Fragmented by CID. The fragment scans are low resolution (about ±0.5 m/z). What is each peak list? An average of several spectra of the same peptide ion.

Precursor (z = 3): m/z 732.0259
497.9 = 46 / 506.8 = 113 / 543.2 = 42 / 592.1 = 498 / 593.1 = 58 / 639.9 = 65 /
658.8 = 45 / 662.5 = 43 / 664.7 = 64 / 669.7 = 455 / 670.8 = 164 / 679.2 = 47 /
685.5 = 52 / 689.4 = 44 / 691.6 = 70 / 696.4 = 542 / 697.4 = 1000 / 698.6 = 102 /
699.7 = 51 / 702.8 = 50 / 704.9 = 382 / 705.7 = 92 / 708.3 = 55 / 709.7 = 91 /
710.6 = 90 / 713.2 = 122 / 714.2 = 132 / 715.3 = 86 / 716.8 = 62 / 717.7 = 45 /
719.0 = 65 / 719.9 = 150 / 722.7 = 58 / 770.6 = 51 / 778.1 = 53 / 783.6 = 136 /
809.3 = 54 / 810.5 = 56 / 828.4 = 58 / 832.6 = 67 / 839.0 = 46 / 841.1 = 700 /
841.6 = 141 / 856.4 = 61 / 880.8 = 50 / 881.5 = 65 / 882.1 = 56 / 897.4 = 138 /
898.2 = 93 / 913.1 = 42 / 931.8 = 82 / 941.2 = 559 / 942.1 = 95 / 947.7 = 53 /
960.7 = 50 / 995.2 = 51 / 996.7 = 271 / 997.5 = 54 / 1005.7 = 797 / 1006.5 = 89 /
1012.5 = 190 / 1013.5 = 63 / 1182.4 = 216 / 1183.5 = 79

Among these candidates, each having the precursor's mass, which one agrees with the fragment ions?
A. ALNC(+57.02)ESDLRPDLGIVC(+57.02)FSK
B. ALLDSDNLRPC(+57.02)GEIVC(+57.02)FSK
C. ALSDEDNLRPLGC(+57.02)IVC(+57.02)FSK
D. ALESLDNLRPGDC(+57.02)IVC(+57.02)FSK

(D)

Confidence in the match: 99%
Fragment assignments:
543.2 y9^2+
1182.4 y10
592.1 y10^2+
669.7 y11^2+
783.6 y13^2+
841.1 y14^2+
897.4 y15^2+
941.2 y16^2+
1005.7 y17^2+
856.4 b8
1012.5 b9
506.8 b9^2+
778.1 b14^2+
996.7 y17-H2O^2+
1013.5 b9 M+1
1183.5 y10 M+1